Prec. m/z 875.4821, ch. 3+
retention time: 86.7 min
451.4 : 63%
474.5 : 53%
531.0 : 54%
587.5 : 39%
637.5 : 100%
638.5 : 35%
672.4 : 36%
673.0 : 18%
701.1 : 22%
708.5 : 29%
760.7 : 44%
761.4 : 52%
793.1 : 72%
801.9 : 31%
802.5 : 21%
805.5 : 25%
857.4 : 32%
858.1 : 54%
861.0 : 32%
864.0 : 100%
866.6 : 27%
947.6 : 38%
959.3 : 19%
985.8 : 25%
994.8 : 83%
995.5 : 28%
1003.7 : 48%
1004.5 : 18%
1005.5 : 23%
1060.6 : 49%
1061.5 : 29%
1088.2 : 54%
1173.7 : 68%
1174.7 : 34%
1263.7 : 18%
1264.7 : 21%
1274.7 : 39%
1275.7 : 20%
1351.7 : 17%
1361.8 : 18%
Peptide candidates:
1. (tmtpro)-INTQWLLTSGTT(-h2o)EANAWK(tmtpro) | 0.30
2. (tmtpro)-INTQWLLTS(-h2o)GTTEANAWK(tmtpro) | 0.25
3. (tmtpro)-INTQWLLT(-h2o)SGTTEANAWK(tmtpro) | 0.20
4. (tmtpro)-INTQWLLTSGT(-h2o)TEANAWK(tmtpro) | 0.10
The site of the modification is ambiguous.
Organism: Streptomyces avidinii; Measured neutral mass: 2623.424 Da
Fragment matches under the best match: {"637.5": "y2", "994.8": "b16^2+", "793.1": "b12-H2O^2+", "1173.7": "b7", "451.4": "y1", "761.4": "b4", "1060.6": "b6", "760.7": "b11^2+", "1274.7": "b8", "947.6": "b5", "672.4": "b9-H2O^2+", "638.5": "y2 M+1", "1174.7": "b7 M+1", "857.4": "b13-H2O^2+", "801.9": "b12^2+", "708.5": "y3", "1061.5": "b6 M+1", "866.6": "b13^2+", "985.8": "b16-H2O^2+", "805.5": "y4-NH3", "1005.5": "y6-NH3", "701.1": "b10-H2O^2+", "1275.7": "b8 M+1", "959.3": "b15^2+", "1361.8": "b9", "1263.7": "y9"}

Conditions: The sample is from Homo sapiens. Conditions of this sample: strain: neuroblastoma cell line expressing inducible ALK-BirA*; material: cells; extract: streptavidin pull-down of biotinylated proteins. The enzyme used for digestion was trypsin. The fragmentation method was CID, and the measurements were made on Orbitrap Fusion Lumos. Fragment m/z values are accurate only to about 0.5.